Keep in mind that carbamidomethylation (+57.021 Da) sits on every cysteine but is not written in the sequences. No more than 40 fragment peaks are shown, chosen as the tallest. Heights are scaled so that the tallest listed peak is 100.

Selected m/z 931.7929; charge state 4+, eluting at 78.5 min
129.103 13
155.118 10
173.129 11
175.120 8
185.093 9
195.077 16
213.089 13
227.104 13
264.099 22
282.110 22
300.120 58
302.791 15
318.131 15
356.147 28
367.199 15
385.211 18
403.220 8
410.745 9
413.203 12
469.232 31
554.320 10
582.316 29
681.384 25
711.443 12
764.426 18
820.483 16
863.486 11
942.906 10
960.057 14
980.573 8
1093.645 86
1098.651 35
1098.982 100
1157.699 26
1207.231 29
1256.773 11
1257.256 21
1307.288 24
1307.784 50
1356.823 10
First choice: ETSIPEELLVTVVKPGLPTIADLYVLLPPPRPTR
P(correct): 0.90
Modifications: none; Chemical formula: C173H287N41O49; Monoisotopic mass: 3723.1226 Da; Intensity explained: 73%; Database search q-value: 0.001; Protein match: Sortilin-related VPS10 domain containing receptor 2 (Sorcs2, D3ZW09); Species: Rattus norvegicus; Order not fixed by the main ion series: E1-S3, P5-L9, P15-L17, P18-D22, L23-L27, P28-T33
Explained peaks: y(1) 175.120; b(2)-18 213.089; int PE 227.104; b(3)-18 300.120; b(3) 318.131; int PEE 356.147; y(7)(2+) 410.745; b(4)-18 413.203; int IPEE 469.232; int PEELL 582.316; int PEELLV 681.384; y(12)(2+) 711.443; y(7) 820.483; y(17)(2+) 960.057; y(20)(2+) 1093.645; y(30)(3+) 1098.651; y(30)(3+) 13C 1098.982; y(21)(2+) 1157.699; y(22)(2+) 1207.231; y(23)(2+) 1256.773; y(24)(2+) 1307.288; y(24)(2+) 13C 1307.784; y(25)(2+) 1356.823

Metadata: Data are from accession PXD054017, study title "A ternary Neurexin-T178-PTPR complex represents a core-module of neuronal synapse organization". Species listed for the study: Mus musculus and Rattus norvegicus. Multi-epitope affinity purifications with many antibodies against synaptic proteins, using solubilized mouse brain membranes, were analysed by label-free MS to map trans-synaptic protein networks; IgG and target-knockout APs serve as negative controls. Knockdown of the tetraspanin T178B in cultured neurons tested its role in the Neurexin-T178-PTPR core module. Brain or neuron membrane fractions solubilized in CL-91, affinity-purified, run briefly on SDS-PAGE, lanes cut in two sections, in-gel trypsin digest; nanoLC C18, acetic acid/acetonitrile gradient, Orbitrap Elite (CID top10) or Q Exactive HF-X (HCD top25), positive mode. Proteolytic enzyme: trypsin. Fragmentation method: HCD.